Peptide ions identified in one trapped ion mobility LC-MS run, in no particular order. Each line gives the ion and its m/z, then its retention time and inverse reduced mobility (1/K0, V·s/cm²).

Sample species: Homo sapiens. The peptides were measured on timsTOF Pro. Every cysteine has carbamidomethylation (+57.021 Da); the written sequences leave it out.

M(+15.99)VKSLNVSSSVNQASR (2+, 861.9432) RT 73.5 min; 1/K0 = 1.087
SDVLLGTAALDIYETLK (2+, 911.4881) RT 101.2 min; 1/K0 = 1.121
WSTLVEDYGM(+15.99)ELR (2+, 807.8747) RT 67.3 min; 1/K0 = 1.072
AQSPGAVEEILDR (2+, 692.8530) RT 55.5 min; 1/K0 = 0.974
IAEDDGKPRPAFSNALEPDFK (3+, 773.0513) RT 52.0 min; 1/K0 = 0.941
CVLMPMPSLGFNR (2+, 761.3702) RT 80.6 min; 1/K0 = 1.018
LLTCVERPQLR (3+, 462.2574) RT 41.2 min; 1/K0 = 0.802
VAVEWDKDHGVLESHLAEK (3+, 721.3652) RT 46.9 min; 1/K0 = 0.953
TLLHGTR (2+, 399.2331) RT 4.9 min; 1/K0 = 0.775
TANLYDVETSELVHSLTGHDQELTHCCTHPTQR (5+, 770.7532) RT 66.3 min; 1/K0 = 1.017
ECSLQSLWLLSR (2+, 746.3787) RT 83.3 min; 1/K0 = 1.012
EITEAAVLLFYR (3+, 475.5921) RT 86.3 min; 1/K0 = 0.815
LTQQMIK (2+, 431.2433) RT 25.2 min; 1/K0 = 0.803
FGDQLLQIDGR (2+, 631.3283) RT 62.0 min; 1/K0 = 0.936
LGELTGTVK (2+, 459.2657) RT 33.4 min; 1/K0 = 0.793
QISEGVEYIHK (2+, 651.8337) RT 33.3 min; 1/K0 = 0.963
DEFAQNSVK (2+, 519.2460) RT 25.7 min; 1/K0 = 0.853
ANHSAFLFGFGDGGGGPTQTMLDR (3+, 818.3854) RT 80.0 min; 1/K0 = 0.948
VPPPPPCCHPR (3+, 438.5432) RT 20.2 min; 1/K0 = 0.761
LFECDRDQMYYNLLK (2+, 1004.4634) RT 68.4 min; 1/K0 = 1.171
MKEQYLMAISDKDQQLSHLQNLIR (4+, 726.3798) RT 70.1 min; 1/K0 = 0.989
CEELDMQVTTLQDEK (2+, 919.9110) RT 56.3 min; 1/K0 = 1.105
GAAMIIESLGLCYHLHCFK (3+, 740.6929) RT 77.5 min; 1/K0 = 0.944
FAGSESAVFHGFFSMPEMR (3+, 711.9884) RT 82.7 min; 1/K0 = 0.869
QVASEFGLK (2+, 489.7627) RT 40.3 min; 1/K0 = 0.829
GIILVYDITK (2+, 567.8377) RT 70.9 min; 1/K0 = 0.912
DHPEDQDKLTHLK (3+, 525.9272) RT 21.9 min; 1/K0 = 0.795
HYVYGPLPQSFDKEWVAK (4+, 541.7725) RT 60.5 min; 1/K0 = 0.812
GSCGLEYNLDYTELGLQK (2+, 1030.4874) RT 73.3 min; 1/K0 = 1.180
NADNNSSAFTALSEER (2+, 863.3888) RT 46.5 min; 1/K0 = 1.066
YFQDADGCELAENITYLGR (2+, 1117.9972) RT 76.6 min; 1/K0 = 1.230
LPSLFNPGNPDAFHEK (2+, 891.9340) RT 63.0 min; 1/K0 = 1.100
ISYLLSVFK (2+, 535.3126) RT 77.5 min; 1/K0 = 0.856
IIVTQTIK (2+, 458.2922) RT 36.1 min; 1/K0 = 0.812
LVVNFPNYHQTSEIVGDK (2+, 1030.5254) RT 62.0 min; 1/K0 = 1.192
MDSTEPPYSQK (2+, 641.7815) RT 26.4 min; 1/K0 = 0.914
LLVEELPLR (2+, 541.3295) RT 68.9 min; 1/K0 = 0.880
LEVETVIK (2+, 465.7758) RT 46.1 min; 1/K0 = 0.816
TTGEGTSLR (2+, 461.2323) RT 13.4 min; 1/K0 = 0.792
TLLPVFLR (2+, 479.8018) RT 76.9 min; 1/K0 = 0.847
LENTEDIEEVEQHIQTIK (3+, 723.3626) RT 65.1 min; 1/K0 = 0.966
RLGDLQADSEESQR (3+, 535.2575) RT 27.9 min; 1/K0 = 0.793